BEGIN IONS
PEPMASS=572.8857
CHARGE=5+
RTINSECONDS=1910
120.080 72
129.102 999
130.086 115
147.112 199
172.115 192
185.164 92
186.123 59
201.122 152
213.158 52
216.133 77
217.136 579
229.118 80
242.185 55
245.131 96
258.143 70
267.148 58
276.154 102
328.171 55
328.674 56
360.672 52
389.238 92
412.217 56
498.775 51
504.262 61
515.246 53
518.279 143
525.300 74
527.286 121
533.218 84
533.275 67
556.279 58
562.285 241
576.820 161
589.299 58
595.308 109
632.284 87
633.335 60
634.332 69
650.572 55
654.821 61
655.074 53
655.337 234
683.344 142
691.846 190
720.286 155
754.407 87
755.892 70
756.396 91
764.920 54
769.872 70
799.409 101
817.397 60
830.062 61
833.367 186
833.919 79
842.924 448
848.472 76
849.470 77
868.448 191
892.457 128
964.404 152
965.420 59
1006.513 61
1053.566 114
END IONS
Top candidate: MLKAEM(ox)EDLVSSKDDVGKNVHELEK, probability 75%; else M(ox)LKAEMEDLVSSKDDVGKNVHELEK, probability 20%
Positional isomers that this scan does not fully resolve.
Protein match: Myosin-11 (MYH11, P35749)
Fragment matches (first sequence): 129.102 y1-H2O | 130.086 y1-NH3 | 147.112 y1 | 185.164 int. LV-CO | 186.123 int. GK | 201.122 int. DL-CO | 213.158 int. LV | 216.133 int. SK | 217.136 a2 | 229.118 int. DL | 242.185 int. LK | 245.131 b2 | 258.143 y2-H2O | 276.154 y2 | 328.171 y5^2 | 360.672 b6^2 | 389.238 y3 | 498.775 y8^2 | 504.262 y13^3 | 518.279 y4 | 527.286 y9^2 | 533.275 y14^3 | 556.279 b5-NH3 | 562.285 y15^3 | 576.820 y10^2 | 595.308 y16^3 | 634.332 y11^2 | 655.337 y5 | 691.846 y12^2 | 754.407 y6 | 755.892 y13^2 | 756.396 y13^2 13C | 799.409 y14^2 | 830.062 y22^3 | 833.919 y15-H2O^2 | 842.924 y15^2 | 868.448 y7 | 892.457 y16^2 | 964.404 b8 | 1006.513 y18^2 | 1053.566 y9

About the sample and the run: Sample species: Homo sapiens. Sample details: clinical group: histologically normal; time: fetal; material: heart; extract: basic reversed-phase peptide fractionation; method: basic reversed-phase fractionation, LTQ Orbitrap Elite; fraction: 18. Proteolytic enzyme: trypsin. MS/MS fragmentation: HCD.